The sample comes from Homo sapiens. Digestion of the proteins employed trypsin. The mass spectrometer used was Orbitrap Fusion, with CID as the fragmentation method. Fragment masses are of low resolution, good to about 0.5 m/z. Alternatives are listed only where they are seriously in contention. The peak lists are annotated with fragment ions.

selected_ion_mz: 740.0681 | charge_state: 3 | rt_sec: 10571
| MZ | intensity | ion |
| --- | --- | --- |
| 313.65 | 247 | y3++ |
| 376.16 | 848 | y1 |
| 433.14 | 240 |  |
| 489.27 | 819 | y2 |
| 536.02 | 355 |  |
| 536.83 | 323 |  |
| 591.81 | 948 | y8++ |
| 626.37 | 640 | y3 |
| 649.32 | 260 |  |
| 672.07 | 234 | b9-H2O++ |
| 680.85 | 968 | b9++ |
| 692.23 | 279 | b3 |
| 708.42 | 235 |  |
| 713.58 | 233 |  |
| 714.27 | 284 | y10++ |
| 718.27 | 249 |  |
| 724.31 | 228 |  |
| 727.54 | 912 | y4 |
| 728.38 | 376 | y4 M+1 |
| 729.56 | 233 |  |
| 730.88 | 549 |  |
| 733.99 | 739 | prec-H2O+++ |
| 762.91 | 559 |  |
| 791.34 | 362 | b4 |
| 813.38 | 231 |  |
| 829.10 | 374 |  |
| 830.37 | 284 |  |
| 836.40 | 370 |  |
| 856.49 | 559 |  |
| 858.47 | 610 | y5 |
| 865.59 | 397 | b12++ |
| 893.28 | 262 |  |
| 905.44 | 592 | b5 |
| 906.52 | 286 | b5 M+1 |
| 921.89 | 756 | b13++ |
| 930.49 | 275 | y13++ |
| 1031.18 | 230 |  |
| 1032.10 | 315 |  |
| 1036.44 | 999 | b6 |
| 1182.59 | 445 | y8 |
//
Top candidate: [TMT6plex]-EFWVNMPNLMTHLK[TMT6plex] (very high, 99%)
Mods: a TMT 6/10/11-plex tag on the N-terminus and a TMT 6/10/11-plex tag on K14
Molecular formula: C97[13C]8H162N22[15N]2O24S2
Calculated monoisotopic mass: 2217.1844 Da
Precursor mass error: -0.9 ppm
Backbone bonds with an ion: 10 of 13
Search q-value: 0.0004
Protein's organism: Homo sapiens
Neutral mass: 2217.182 Da